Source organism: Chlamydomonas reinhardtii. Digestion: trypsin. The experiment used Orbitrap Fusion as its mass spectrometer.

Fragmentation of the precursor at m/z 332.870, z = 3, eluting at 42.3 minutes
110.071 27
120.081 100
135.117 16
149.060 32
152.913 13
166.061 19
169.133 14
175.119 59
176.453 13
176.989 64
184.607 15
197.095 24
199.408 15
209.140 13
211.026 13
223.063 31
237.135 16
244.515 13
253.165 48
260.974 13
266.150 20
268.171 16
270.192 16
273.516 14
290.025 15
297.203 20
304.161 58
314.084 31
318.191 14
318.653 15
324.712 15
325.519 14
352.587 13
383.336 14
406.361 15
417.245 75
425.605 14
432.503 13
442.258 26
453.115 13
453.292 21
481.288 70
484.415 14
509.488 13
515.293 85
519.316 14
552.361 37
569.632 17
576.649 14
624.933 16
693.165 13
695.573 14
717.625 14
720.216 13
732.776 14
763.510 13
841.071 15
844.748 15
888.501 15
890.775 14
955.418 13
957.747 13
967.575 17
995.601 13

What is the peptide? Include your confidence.
LRPNVLER
Match probability: 0.99

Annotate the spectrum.
y1+ (175.119); b2-NH3+ (253.165); b2+ (270.192); y2+ (304.161); y3+ (417.245); y7++ (442.258); a4+ (453.292); b4+ (481.288)

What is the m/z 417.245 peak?
Identity of m/z 417.245: y3+ - the last 3 residues (LER), charge 1+.

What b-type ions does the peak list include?
b2 and b4.